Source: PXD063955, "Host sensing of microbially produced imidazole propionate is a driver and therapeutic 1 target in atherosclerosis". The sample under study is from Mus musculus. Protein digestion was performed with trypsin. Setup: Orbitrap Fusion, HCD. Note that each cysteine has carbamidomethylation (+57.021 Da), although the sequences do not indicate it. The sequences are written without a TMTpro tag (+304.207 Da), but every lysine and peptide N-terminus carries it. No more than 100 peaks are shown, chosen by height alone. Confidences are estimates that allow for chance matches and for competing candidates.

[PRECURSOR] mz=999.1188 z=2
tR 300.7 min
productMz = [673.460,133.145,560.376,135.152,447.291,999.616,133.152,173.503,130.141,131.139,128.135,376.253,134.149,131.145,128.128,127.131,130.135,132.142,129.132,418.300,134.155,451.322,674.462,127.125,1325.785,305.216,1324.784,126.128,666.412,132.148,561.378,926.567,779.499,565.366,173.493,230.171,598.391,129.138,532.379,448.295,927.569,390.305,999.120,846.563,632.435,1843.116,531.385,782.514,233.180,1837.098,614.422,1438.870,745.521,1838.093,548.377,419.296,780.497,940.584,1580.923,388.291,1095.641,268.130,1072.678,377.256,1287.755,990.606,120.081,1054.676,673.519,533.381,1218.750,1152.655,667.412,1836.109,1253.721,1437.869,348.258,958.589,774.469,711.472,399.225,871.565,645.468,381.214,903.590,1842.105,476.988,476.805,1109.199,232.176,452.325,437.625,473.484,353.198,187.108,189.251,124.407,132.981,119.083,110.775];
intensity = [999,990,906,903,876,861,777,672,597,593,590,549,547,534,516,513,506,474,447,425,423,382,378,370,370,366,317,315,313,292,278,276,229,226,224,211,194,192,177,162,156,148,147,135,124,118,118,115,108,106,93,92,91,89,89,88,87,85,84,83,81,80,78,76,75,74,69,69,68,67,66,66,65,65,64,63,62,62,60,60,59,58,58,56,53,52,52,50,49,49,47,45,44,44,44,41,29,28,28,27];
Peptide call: AAILPTSIFLTNK
Confidence in the match: almost certain, 99%
Modifications: only the fixed ones
Monoisotopic mass: 1996.2218 Da
Precursor mass error: +0.6 ppm
Share of listed intensity explained: 76%
Protein match: Protein arginine N-methyltransferase 5 (Prmt5, Q8CIG8)
Organism: Mus musculus
Neutral mass: 1996.223 Da
Order not fixed by the main ion series: P5-T6
Annotated peaks: 120.081 immonium F, 126.128 reporter, 127.125 reporter, 127.131 reporter, 128.128 reporter, 128.135 reporter, 129.132 reporter, 129.138 reporter, 130.135 reporter, 130.141 reporter, 131.139 reporter, 131.145 reporter, 132.142 reporter, 132.148 reporter, 133.145 reporter, 133.152 reporter, 134.149 reporter, 134.155 reporter, 135.152 reporter, 305.216 intact tag, 348.258 a1, 376.253 b1, 377.256 b1+i, 399.225 internal LPTS, 419.296 a2, 447.291 b2, 448.295 b2+i, 451.322 y1, 452.325 y1+i, 532.379 a3, 533.381 a3+i, 560.376 b3, 561.378 b3+i, 565.366 y2, 645.468 a4, 666.412 y3, 667.412 y3+i, 673.460 b4, 674.462 b4+i, 779.499 y4, 780.497 y4+i, 871.565 b6, 926.567 y5, 927.569 y5+i, 940.584 b7-H2O, 958.589 b7, 990.606 p-NH3²⁺, 999.120 p²⁺, 1218.750 b9, 1324.784 y9, 1325.785 y9+i, 1437.869 y10, 1438.870 y10+i